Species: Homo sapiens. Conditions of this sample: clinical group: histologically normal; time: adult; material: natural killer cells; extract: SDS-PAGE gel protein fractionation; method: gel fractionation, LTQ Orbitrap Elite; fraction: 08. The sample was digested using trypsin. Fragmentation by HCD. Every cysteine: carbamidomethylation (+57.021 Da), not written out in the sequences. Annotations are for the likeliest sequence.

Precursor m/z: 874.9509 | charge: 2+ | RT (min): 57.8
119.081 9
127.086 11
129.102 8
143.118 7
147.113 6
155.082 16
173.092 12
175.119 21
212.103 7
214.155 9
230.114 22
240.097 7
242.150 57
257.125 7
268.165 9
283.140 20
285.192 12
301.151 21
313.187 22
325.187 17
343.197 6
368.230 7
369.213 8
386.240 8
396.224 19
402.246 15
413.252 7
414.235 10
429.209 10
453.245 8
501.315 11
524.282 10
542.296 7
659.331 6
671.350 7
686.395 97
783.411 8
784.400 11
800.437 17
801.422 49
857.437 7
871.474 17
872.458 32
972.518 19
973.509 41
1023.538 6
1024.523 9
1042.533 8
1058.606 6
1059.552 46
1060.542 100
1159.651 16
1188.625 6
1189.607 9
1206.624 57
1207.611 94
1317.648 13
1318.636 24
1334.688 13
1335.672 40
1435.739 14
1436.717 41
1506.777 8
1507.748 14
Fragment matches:
- 155.082: int. AT-18
- 173.092: int. AT
- 175.119: y1
- 212.103: int. TQ-18
- 214.155: a3
- 230.114: int. TQ
- 242.150: b3
- 283.140: int. ATQ-18
- 285.192: a4
- 301.151: int. ATQ
- 313.187: b4
- 343.197: int. GIAT
- 386.240: a5
- 396.224: b5-18
- 402.246: y3
- 414.235: b5
- 501.315: y4
- 524.282: b6-18
- 542.296: b6
- 659.331: y12-18^2
- 671.350: b7-18
- 686.395: y6
- 784.400: y7-17
- 801.422: y7
- 872.458: y8
- 973.509: y9
- 1042.533: y10-18
- 1060.542: y10
- 1189.607: y11-18
- 1207.611: y11
- 1317.648: y12-18
- 1318.636: y12-17
- 1335.672: y12
- 1436.717: y13
- 1507.748: y14
Proposed sequence: AGIATQFSTAN[Deamidated]GQVNLR (very strong, 99%)
Mods: deamidation on N11 | Elemental formula: C74H121N23O26 | Monoisotopic mass: 1747.8853 Da | Error: +1.1 ppm | From protein: Zinc finger protein 148 (ZNF148, Q9UQR1) | Protein positions: 742-758 | Protein's organism: Homo sapiens